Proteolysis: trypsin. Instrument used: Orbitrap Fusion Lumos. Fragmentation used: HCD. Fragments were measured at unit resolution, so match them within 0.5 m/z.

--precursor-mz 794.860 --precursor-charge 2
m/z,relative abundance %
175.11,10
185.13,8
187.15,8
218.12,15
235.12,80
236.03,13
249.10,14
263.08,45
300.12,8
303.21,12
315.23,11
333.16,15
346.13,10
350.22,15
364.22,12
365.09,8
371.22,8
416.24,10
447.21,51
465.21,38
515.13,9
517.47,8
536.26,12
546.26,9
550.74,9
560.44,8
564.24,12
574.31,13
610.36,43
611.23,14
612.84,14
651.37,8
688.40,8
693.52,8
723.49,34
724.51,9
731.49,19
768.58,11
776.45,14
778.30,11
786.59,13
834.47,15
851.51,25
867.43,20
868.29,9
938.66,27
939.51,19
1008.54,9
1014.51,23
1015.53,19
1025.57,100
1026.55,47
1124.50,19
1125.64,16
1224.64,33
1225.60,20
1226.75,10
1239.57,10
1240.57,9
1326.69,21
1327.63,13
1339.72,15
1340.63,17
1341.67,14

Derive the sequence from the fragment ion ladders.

In neutral form, the 2+ precursor at m/z 794.860 has a mass of 1587.705 Da.

The y ions, taken from the C-terminus, build up from water plus a proton (19.018):
y2 218.12: +199.10 = a gap that fits A + K/Q (order open)
y3 333.16: +115.04 = D
y4 447.21: +114.05 = N
y5 610.36: +163.15 = Y
y6 723.49: +113.13 = L/I
y7 851.51: +128.02 = K/Q
y8 938.66: +87.15 = S
y9 1025.57: +86.91 = S
y ion 1326.69: +301.12 = a gap that fits D + W (order open)
Spacing between the final y ion and MH+: 262.02 = a gap that fits D + F, or D + M(+15.99), or M + M, or V + Y (order open)

b series read N-terminus first; origin at a proton (1.007):
b2 263.08: +262.07 = a gap that fits D + F, or D + M(+15.99), or M + M, or V + Y (order open)
b3 350.22: +87.14 = S
b4 465.21: +114.99 = D
b5 564.24: +99.03 = V
b6 651.37: +87.13 = S

The steps fix [262.07 Da]SDVSS(K/Q)LYND[199.10 Da], where a mass stands for residues that they leave open. L = Leu or Ile.

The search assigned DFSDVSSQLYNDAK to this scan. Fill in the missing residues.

The gap of 262.07 is DF, calculated 262.095.
The gap of 199.10 is AK, calculated 199.132.
Its calculated mass is 1587.705 Da, and the precursor gives 1587.705.

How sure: 0.99
Peak identities: 218.12 (y2) | 235.12 (a2) | 263.08 (b2) | 315.23 (y3-H2O) | 333.16 (y3) | 350.22 (b3) | 447.21 (y4) | 465.21 (b4) | 536.26 (a5) | 546.26 (b5-H2O) | 564.24 (b5) | 610.36 (y5) | 611.23 (y5 isotope) | 651.37 (b6) | 723.49 (y6) | 724.51 (y6 isotope) | 834.47 (y7-NH3) | 851.51 (y7) | 938.66 (y8) | 939.51 (y8 isotope) | 1008.54 (y9-NH3) | 1025.57 (y9) | 1026.55 (y9 isotope) | 1124.50 (y10 or b10-H2O) | 1239.57 (y11 or b11-NH3) | 1326.69 (y12) | 1327.63 (y12 isotope)